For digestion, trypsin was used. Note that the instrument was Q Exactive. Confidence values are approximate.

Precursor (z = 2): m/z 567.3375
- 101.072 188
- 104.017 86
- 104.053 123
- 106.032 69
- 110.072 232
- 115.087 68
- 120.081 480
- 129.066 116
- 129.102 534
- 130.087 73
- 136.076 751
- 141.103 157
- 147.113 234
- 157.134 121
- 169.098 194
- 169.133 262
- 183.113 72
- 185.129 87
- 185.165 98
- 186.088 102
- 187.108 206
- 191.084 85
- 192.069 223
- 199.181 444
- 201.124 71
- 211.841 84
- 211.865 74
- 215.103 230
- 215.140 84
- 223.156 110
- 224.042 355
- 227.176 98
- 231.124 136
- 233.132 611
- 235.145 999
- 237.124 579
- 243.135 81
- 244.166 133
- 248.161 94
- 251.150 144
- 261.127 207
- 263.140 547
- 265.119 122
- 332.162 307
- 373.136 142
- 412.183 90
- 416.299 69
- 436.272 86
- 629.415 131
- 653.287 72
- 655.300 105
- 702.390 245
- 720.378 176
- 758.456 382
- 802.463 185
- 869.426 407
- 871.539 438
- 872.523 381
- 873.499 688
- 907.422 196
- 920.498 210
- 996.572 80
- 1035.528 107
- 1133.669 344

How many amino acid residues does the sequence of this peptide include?
Length: 9 residues.

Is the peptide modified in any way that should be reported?
No, there is none to report.

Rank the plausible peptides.
YVIENVLRK (prob. 0.99)

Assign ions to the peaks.
ion	m/z
a2+	235.145
imm Y	136.076
b2+	263.140
y1-H2O+	129.102
y7+	871.539
y6+	758.456
precursor+	1133.669
y1+	147.113
y5+	629.415
y7++	436.272
y1-NH3+	130.087
y3+	416.299